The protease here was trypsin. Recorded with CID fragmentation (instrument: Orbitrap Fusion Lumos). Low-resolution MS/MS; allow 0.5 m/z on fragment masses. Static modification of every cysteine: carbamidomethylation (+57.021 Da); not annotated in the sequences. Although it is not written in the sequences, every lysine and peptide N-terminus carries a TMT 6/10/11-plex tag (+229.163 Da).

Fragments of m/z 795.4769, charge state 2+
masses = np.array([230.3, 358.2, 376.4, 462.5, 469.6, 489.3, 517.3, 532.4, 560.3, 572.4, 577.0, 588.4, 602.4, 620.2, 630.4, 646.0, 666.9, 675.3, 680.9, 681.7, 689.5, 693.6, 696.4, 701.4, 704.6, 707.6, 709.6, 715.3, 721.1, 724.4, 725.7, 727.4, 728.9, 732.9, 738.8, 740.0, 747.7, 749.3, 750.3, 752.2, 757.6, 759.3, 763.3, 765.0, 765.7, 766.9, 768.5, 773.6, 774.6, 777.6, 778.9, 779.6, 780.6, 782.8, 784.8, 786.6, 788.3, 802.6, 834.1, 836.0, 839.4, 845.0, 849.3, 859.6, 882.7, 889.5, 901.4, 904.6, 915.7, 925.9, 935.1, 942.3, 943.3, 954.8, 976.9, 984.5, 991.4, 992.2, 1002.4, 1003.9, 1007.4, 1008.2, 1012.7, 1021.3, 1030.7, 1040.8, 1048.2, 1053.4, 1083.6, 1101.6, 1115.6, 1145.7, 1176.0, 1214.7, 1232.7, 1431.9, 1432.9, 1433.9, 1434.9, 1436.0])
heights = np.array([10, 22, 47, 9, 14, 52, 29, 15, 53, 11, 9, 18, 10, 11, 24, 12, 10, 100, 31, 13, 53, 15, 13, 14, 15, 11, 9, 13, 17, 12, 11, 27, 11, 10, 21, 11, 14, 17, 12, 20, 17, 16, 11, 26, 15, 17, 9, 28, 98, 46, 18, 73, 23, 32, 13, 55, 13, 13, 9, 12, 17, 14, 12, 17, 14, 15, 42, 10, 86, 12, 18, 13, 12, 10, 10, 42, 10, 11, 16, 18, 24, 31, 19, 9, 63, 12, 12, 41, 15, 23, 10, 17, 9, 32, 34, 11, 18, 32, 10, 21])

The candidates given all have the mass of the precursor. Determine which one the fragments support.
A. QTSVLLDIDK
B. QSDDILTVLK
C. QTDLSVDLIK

It's B: QSDDILTVLK. A count of matched b and y ions gives 4 for A, 17 for B and 8 for C.

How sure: 99%
Fragment annotation: [(358.2, "b1"), (376.4, "y1"), (489.3, "y2"), (560.3, "b3"), (588.4, "y3"), (675.3, "b4"), (689.5, "y4"), (786.6, "precursor-H2O++"), (802.6, "y5"), (901.4, "b6"), (915.7, "y6"), (984.5, "b7-H2O"), (1012.7, "y7-H2O"), (1030.7, "y7"), (1083.6, "b8-H2O"), (1101.6, "b8"), (1145.7, "y8"), (1214.7, "b9"), (1232.7, "y9")]